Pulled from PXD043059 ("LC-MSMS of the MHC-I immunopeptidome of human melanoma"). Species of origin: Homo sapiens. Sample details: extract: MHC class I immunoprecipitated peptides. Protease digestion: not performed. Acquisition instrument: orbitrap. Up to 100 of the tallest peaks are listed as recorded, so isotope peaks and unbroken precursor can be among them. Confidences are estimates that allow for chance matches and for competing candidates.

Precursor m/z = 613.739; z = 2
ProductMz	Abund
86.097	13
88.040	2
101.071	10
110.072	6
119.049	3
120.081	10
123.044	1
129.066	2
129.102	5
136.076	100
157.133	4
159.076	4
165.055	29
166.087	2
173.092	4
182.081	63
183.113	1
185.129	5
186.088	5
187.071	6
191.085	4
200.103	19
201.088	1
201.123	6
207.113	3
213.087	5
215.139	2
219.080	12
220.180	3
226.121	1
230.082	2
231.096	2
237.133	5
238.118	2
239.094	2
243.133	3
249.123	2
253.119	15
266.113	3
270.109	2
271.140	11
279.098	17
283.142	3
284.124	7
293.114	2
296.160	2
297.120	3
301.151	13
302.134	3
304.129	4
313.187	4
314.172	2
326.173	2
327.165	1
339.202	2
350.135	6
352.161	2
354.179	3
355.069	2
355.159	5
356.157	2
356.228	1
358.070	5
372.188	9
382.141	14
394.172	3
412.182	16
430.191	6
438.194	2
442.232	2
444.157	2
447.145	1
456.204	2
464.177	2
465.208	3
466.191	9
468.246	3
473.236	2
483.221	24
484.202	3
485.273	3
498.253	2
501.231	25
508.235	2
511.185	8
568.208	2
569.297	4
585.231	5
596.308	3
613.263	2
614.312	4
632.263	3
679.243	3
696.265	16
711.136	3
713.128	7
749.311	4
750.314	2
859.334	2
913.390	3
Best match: M[Oxidation]AYEGQYDAY, confident
Explained intensity: 38% | Protein: A-kinase anchor protein 8-like (AKAP8L, Q9ULX6) | Residues: 155-164 | Protein's organism: Homo sapiens | Measured neutral mass: 1225.463 Da
Marked peaks: {"136.076": "immonium Y", "182.081": "y1", "696.265": "b6", "253.119": "y2", "382.141": "b3", "219.080": "b2", "101.071": "immonium Q", "511.185": "b4", "350.135": "y3-H2O", "191.085": "a2", "679.243": "b6-NH3", "568.208": "b5", "464.177": "internal GQYD", "88.040": "immonium D", "859.334": "b7"}